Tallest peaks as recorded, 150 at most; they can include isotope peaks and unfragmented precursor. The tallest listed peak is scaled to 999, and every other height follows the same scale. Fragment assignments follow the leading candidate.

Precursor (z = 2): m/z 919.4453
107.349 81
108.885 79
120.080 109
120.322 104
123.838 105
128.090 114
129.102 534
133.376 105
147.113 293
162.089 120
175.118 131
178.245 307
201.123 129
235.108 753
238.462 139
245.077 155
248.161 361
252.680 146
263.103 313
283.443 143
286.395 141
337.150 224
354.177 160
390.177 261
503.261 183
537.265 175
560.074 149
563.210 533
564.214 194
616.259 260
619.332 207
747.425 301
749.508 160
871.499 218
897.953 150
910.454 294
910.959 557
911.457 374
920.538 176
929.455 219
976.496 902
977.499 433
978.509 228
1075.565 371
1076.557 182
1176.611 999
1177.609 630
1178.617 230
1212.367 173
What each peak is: y1 (147.113), y2 (248.161), y5 (619.332), y6 (747.425), y9 (976.496), y10 (1075.565), y11 (1176.611), b2 (263.103), b5 (563.210), y1-H2O (129.102), a2 (235.108), VT internal (201.123), immonium F (120.080), b5+i (564.214), y9+i (977.499), y9+2i (978.509), y11+i (1177.609), y11+2i (1178.617)
ID: DFENGVTVGGDKEELTK
Probability correct: 0.99
Competing matches: -
Chemical formula: C78H124N20O31
Calculated monoisotopic mass: 1836.8741 Da
Error: +1.0 ppm
Share of listed intensity explained: 57%
Backbone bonds with an ion: 9 of 16
Observed mass: 1836.876 Da
Peptide ends: one end was not made by the enzyme

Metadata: The sample material stems from Prevotella intermedia ATCC 25611 = DSM 20706. Recorded for this sample: strain: ATCC 25611; medium: brain-heart infusion and tryptic soy broth with hemin, vitamin K and cysteine; time: 24 h growth. Digestion was done with trypsin. Measured on Orbitrap Fusion Lumos.